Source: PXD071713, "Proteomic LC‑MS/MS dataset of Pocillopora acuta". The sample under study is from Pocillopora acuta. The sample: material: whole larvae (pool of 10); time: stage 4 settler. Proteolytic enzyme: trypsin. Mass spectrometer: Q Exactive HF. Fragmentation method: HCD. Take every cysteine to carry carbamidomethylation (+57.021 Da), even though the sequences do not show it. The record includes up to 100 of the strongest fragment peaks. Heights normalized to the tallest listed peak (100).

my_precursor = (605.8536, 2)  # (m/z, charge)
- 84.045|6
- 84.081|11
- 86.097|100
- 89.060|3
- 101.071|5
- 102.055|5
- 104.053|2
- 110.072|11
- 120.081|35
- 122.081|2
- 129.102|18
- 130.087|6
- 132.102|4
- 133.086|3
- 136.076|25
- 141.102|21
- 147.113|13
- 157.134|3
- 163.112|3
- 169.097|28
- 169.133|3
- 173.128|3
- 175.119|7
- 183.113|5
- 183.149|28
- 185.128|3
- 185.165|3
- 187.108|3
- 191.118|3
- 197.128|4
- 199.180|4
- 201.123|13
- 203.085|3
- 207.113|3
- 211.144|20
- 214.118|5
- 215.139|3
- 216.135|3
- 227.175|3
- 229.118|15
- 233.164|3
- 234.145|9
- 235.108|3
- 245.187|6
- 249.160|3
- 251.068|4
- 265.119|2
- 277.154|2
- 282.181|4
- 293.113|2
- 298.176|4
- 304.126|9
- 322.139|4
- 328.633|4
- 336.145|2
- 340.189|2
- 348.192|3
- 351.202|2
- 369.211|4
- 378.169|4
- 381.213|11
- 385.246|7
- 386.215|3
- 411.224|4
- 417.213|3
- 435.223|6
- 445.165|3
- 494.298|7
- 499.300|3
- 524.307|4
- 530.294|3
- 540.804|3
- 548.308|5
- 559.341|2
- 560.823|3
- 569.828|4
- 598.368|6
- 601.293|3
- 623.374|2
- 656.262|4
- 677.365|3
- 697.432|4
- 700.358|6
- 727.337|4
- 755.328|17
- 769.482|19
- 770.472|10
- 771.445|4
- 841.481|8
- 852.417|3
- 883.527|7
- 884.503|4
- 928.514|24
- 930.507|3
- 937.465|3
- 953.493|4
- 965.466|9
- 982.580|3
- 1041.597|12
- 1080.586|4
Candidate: APLSAYLLFSK picked at isotope +1
Assignment confidence: 85%
Lower-ranked matches: LDVNPIEALVK (confidence 10%)
The fragments do not clearly separate these candidates.
Mods: none | Elemental formula: C59H92N12O15 | Theoretical neutral mass: 1208.6805 Da | Explained intensity: 61% | Bond coverage: 8 of 10 | Stretches of unproven order: A5-L7
Labelled peaks (first sequence): K-NH3 immonium = 84.081; L/I immonium = 86.097; F immonium = 120.081; y1-H2O = 129.102; y1-NH3 = 130.087; Y immonium = 136.076; a2 = 141.102; y1 = 147.113; b2 = 169.097; internal LS-CO = 173.128; internal LS-H2O = 183.113; internal PL-CO = 183.149; internal LL-CO = 199.180; internal LS = 201.123; internal AY-CO = 207.113; internal PL = 211.144; y2-H2O = 216.135; internal LL = 227.175; y2 = 234.145; internal AY = 235.108; internal YL-CO = 249.160; internal YL = 277.154; b3 = 282.181; internal PLS = 298.176; internal SAY-H2O = 304.126; internal SAY = 322.139; internal AYL = 348.192; b4-H2O = 351.202; b4 = 369.211; y3 = 381.213; internal LSAY = 435.223; y4 = 494.298; y10-H2O++ = 560.823; y10++ = 569.828; y7 = 841.481; y8 = 928.514; y9 = 1041.597